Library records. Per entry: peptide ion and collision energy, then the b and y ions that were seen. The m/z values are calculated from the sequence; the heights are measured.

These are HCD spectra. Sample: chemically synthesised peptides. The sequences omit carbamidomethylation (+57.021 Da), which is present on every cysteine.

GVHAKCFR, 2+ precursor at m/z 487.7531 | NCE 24
175.119 25 y1
294.156 24 b3
365.193 11 b4
409.708 100 y6^2+
459.242 7 y7^2+
482.218 11 y3
610.313 22 y4
681.350 29 y5
818.409 10 y6

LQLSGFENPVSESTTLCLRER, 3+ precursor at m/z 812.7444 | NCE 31
175.119 12 y1
242.150 91 b2
355.234 10 b3
632.819 3 y10^2+
676.335 6 y11^2+
733.377 4 y5
774.396 32 y13^2+
775.398 5 b7
831.417 21 y14^2+
895.939 21 y15^2+
969.473 17 y16^2+
997.984 47 y17^2+
1041.500 85 y18^2+
1098.042 100 y19^2+

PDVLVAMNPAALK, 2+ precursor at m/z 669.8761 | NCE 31
147.113 15 y1
213.087 71 b2
260.197 7 y2
312.155 100 b3
331.234 4 y3
425.239 42 b4
499.324 24 y5
524.308 13 b5
595.345 9 b6
613.367 12 y6
726.385 2 b7
744.407 22 y7
815.444 67 y8
840.428 3 b8
914.513 61 y9
1027.597 29 y10
1079.555 2 b11
1126.665 9 y11
1241.692 7 y12

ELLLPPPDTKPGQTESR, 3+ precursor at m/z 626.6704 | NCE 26
175.119 1 y1
243.134 13 b2
262.151 1 y2
356.218 18 b3
387.691 1 y7^2+
469.302 4 b4
502.262 1 y9^2+
559.775 1 y10^2+
608.302 5 y11^2+
656.828 17 y12^2+
705.355 100 y13^2+
761.897 7 y14^2+
774.374 3 y7
818.439 3 y15^2+
902.469 1 y8
1003.517 1 y9
1215.596 2 y11
1312.649 1 y12

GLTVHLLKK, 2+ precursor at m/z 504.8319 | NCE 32
147.113 100 y1
171.113 59 b2
272.160 37 b3
275.208 21 y2
388.292 19 y3
419.779 32 y7^2+
501.376 21 y4
621.372 22 b6
638.435 40 y5
734.456 19 b7
737.503 27 y6
838.551 39 y7

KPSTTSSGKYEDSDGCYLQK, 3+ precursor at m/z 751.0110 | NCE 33
147.113 65 y1
226.155 61 b2
258.145 70 b5^2+
275.171 41 y2
388.255 33 y3
515.282 29 b5
583.788 51 b11^2+
742.331 90 b14^2+
746.368 48 b8
768.371 60 y6
883.398 54 y7
932.389 35 b17^2+
970.430 86 y8
1013.439 36 y18^2+
1061.965 100 y19^2+
1085.457 77 y9
1214.499 71 y10
1377.563 30 y11